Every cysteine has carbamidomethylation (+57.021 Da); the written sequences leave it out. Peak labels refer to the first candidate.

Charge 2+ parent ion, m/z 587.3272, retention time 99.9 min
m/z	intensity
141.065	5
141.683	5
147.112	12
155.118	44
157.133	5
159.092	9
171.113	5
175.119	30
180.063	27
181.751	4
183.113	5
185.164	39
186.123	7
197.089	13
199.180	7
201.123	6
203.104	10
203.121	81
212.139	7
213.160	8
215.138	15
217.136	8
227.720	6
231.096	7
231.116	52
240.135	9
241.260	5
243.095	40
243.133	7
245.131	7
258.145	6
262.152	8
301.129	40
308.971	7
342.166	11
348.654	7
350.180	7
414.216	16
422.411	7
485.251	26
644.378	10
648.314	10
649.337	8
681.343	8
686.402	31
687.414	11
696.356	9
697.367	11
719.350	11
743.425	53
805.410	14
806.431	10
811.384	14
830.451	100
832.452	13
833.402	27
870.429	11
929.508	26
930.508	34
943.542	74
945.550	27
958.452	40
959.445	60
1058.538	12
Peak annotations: {"830.451": "y8", "203.121": "a2", "943.542": "y9", "743.425": "y7", "231.116": "b2", "686.402": "y6", "175.119": "y1", "240.135": "internal-LSG-H2O", "258.145": "internal-LSG"}
Proposed sequence: VMLSGPMIVAR, 99%
Formula: C51H92N14O13S2 | Monoisotopic mass: 1172.6410 Da | Explained intensity: 35% | Cleavages seen: 5 of 10 | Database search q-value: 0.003 | Measured neutral mass: 1172.640 Da

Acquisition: The sample: organism: Bdellovibrio bacteriovorus; material: cells; extract: whole cell extract; method: Q Exactive, HCD, 120 min gradient. Proteolytic enzyme: trypsin. Fragmentation technique: HCD.